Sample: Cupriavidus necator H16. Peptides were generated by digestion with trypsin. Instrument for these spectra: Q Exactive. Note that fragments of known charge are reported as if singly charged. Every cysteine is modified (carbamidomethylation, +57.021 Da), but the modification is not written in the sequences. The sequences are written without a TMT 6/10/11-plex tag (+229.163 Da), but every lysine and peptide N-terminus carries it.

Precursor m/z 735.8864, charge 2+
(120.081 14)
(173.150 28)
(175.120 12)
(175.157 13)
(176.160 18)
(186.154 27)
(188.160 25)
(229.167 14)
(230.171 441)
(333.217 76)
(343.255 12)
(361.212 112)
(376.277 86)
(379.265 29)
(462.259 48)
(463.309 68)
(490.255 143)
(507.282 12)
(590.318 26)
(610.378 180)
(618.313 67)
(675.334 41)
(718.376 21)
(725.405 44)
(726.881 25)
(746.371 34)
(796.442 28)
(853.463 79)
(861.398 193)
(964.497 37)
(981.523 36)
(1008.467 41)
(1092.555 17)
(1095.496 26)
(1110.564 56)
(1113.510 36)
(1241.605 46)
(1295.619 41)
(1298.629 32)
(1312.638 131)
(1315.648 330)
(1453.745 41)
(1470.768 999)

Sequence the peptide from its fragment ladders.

In neutral form, the 2+ precursor at m/z 735.8864 has a mass of 1469.758 Da.

Stepping through the y ions from the C-terminus, beginning from water plus a proton (19.018):
y1 376.277: +357.259 = K(+229.16)
y2 463.309: +87.032 = S
y3 610.378: +147.069 = F
y4 725.405: +115.027 = D
y5 796.442: +71.037 = A
y6 853.463: +57.021 = G
y7 981.523: +128.060 = Q
y8 1110.564: +129.041 = E
Step from the last y ion to MH+: 360.20 = M with the terminal +229.16

b ladder, read from the N-terminal end, beginning with a proton (1.007):
b1 361.212: +360.205 = M with the terminal +229.16
b2 490.255: +129.043 = E
b3 618.313: +128.058 = Q
b4 675.334: +57.021 = G
b5 746.371: +71.037 = A
b6 861.398: +115.027 = D
b7 1008.467: +147.069 = F
b8 1095.496: +87.029 = S
MH+ minus water minus the last b ion: 357.26 = K(+229.16)

The match is the peptide MEQGADFSK. Its calculated mass is 1469.759 Da.

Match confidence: very strong, 99%
Peaks accounted for:
ion	m/z
y1	376.277
y2	463.309
y3	610.378
y4	725.405
y5	796.442
y6	853.463
y7	981.523
y8	1110.564
b1	361.212
b2	490.255
b3	618.313
b4	675.334
b5	746.371
b6	861.398
b7	1008.467
b8	1095.496
y7-NH3	964.497
y8-H2O	1092.555
a1	333.217
a2	462.259
a3	590.318
a5	718.376
precursor-H2O 2+	726.881
precursor	1470.768
imm F	120.081
tag ion	230.171